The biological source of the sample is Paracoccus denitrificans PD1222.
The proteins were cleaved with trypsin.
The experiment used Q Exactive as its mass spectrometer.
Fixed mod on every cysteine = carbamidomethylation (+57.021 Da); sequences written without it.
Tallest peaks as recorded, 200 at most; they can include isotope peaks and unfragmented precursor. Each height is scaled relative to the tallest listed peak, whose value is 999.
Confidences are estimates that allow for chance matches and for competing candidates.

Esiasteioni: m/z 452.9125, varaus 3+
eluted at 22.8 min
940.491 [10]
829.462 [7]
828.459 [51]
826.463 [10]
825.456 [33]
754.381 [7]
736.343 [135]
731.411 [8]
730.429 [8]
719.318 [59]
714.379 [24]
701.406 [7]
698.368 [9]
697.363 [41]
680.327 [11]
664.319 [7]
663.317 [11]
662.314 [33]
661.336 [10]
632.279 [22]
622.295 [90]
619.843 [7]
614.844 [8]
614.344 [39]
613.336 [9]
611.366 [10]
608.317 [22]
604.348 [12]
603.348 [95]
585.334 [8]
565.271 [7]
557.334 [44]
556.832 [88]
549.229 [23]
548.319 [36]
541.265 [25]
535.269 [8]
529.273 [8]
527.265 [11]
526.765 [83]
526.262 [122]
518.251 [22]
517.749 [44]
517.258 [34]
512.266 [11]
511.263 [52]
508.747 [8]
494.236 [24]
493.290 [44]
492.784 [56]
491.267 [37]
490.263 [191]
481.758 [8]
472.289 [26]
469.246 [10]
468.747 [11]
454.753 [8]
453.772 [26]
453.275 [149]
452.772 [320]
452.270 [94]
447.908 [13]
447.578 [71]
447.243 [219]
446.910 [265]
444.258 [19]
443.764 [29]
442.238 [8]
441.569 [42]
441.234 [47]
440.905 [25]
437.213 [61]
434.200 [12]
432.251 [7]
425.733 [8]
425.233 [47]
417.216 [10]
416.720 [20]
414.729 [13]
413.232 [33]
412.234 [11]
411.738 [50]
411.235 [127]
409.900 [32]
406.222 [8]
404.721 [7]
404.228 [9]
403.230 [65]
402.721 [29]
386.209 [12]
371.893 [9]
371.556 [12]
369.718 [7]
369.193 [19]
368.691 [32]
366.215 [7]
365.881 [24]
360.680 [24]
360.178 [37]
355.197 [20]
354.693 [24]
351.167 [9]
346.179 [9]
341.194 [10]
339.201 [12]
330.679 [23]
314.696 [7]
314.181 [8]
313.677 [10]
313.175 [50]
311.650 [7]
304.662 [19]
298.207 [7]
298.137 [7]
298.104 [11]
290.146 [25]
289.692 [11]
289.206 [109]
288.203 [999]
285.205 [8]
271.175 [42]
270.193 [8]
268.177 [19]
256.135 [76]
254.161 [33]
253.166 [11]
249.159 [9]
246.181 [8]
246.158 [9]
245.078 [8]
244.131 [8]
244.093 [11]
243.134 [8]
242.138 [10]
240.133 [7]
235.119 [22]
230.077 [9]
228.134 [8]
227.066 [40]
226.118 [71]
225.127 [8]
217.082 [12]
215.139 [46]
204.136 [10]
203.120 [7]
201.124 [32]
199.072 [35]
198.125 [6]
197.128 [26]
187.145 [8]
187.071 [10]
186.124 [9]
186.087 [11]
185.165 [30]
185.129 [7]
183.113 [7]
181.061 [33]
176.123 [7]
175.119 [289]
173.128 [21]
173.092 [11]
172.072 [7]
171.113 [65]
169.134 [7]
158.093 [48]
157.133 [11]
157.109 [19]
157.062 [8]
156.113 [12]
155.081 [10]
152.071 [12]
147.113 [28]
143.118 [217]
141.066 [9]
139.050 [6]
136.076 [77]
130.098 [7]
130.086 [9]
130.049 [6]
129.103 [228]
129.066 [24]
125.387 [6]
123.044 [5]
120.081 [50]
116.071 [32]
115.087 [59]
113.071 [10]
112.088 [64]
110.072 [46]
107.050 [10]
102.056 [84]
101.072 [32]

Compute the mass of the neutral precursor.
From (m/z − 1.00728) × 3 we get 1355.716 Da.

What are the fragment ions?
175.12 y(1), 288.20 y(2), 403.23 y(3), 490.26 y(4), 603.35 y(5), 731.41 y(6), 828.46 y(7), 414.73 y(7)²⁺, 492.78 y(8)²⁺, 556.83 y(9)²⁺, 371.56 y(9)³⁺, 614.34 y(10)²⁺, 409.90 y(10)³⁺, 245.08 b(2), 529.27 b(4), 754.38 b(6), 535.27 b(9)²⁺, 157.11 y(1)-H2O, 158.09 y(1)-NH3, 270.19 y(2)-H2O, 271.18 y(2)-NH3, 585.33 y(5)-H2O, 714.38 y(6)-NH3, 406.22 y(7)-NH3²⁺, 548.32 y(9)-NH3²⁺, 227.07 b(2)-H2O, 511.26 b(4)-H2O, 256.14 b(4)-H2O²⁺, 608.32 b(5)-H2O, 304.66 b(5)-H2O²⁺, 368.69 b(6)-H2O²⁺, 425.23 b(7)-H2O²⁺, 468.75 b(8)-H2O²⁺, 526.26 b(9)-H2O²⁺, 102.06 a(1), 217.08 a(2), 446.91 precursor-H2O³⁺, 173.13 internal LS-CO, 183.11 internal LS-H2O, 198.13 internal PQ-CO, 201.12 internal LS, 226.12 internal PQ, 244.13 internal DK, 254.16 internal RP, 285.21 internal KR, 339.20 internal PQL, 541.27 internal PQLSD, 101.07 Q immonium, 112.09 R-NH3 immonium, 176.12 y(1) 13C, 289.21 y(2) 13C, 369.19 b(6)-H2O²⁺ 13C, 371.89 y(9)³⁺ 13C, 425.73 b(7)-H2O²⁺ 13C, 447.24 precursor-H2O³⁺ 13C, 447.58 precursor-H2O³⁺ 13C2, 469.25 b(8)-H2O²⁺ 13C, 491.27 y(4) 13C, 493.29 y(8)²⁺ 13C, 512.27 b(4)-H2O 13C, 526.77 b(9)-H2O²⁺ 13C, 527.27 b(9)-H2O²⁺ 13C2, 557.33 y(9)²⁺ 13C, 604.35 y(5) 13C, 614.84 y(10)²⁺ 13C, 829.46 y(7) 13C

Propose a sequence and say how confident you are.
1. EDKRPQLSDLR (prob. 99%)
Likely interfering peptide: GLNGQFDR, 2+, precursor 453.72. Ions: 171.11 b(2), 290.15 y(2), 437.21 y(3), 565.27 y(4), 622.30 y(5), 736.34 y(6)